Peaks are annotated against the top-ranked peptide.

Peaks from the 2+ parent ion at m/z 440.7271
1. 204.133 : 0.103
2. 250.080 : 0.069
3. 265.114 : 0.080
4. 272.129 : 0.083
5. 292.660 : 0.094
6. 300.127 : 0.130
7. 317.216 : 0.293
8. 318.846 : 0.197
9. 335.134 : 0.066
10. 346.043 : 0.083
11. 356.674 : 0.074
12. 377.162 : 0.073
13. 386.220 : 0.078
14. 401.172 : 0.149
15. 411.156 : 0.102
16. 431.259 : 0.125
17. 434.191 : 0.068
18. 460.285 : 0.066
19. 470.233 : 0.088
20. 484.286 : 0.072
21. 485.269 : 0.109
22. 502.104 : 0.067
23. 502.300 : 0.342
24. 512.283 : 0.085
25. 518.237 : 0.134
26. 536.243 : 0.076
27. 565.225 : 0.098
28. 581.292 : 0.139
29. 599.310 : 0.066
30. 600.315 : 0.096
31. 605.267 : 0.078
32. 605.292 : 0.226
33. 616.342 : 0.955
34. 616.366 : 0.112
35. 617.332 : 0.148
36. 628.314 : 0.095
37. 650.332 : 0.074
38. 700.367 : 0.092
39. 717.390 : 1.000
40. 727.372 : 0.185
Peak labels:
ion	m/z
y2	204.133
y3	317.216
y4	431.259
y5	502.300
y6	616.342
y7	717.390
b2	265.114
y5-NH3	485.269
y6-NH3	599.310
y7-NH3	700.367
NAN internal	300.127
Candidate: YTNANLGK
Estimated probability: 99%
Modified residues: none
Formula: C38H61N11O13
Protein's organism: Caulobacter vibrioides
Measured neutral mass: 879.440 Da
Peptide ends: one end was not made by the enzyme

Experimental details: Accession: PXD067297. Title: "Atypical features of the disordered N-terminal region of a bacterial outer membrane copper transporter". Species of origin: Caulobacter vibrioides NA1000. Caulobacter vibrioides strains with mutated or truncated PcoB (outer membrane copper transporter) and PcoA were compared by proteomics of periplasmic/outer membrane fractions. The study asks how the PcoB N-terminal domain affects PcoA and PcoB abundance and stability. Cleaved with trypsin. The instrument used was timsTOF Pro.